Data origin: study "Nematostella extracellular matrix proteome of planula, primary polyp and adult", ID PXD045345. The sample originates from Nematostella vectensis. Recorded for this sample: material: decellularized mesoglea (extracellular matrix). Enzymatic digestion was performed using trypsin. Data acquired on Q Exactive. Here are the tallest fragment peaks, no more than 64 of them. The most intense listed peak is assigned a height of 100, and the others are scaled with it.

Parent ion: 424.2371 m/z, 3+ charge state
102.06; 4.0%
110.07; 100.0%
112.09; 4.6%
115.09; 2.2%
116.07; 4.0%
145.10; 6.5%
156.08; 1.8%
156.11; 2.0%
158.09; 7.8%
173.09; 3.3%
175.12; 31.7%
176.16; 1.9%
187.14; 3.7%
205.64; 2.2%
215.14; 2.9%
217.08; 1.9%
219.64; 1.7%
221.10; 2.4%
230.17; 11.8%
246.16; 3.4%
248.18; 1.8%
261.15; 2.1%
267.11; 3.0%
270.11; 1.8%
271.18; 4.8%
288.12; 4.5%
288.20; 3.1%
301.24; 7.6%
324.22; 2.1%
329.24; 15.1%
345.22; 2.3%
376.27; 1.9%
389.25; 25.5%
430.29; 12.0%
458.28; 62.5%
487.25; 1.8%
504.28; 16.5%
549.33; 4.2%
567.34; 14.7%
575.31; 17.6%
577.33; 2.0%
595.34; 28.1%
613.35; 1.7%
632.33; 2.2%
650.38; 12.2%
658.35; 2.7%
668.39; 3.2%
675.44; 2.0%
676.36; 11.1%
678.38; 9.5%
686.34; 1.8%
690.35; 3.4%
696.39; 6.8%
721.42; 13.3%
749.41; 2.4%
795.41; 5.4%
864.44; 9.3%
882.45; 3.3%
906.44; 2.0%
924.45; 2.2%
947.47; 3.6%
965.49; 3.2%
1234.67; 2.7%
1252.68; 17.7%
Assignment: (+229.16)-VEHTADTLR (0.99)
Elemental formula: C51[13C]4H92N15[15N]O18; Monoisotopic mass: 1269.6880 Da; Precursor mass error: +1.2 ppm; Observed mass: 1269.689 Da; Order not fixed by the main ion series: none
Peak assignments:
* 175.12 = y1
* 288.20 = y2
* 389.25 = y3
* 504.28 = y4
* 575.31 = y5
* 676.36 = y6
* 329.24 = b1
* 458.28 = b2
* 595.34 = b3
* 696.39 = b4
* 882.45 = b6
* 158.09 = y1-NH3
* 271.18 = y2-NH3
* 487.25 = y4-NH3
* 658.35 = y6-H2O
* 795.41 = y7-H2O
* 924.45 = y8-H2O
* 577.33 = b3-H2O
* 678.38 = b4-H2O
* 749.41 = b5-H2O
* 864.44 = b6-H2O
* 965.49 = b7-H2O
* 301.24 = a1
* 430.29 = a2
* 567.34 = a3
* 668.39 = a4
* 145.10 = int. TA-CO
* 173.09 = int. TA
* 187.14 = int. TL-CO
* 215.14 = int. TL
* 217.08 = int. DT
* 267.11 = int. EH
* 270.11 = int. TAD-H2O
* 288.12 = int. TAD
* 102.06 = imm. E
* 110.07 = imm. H
* 112.09 = imm. R-NH3
* 230.17 = intact tag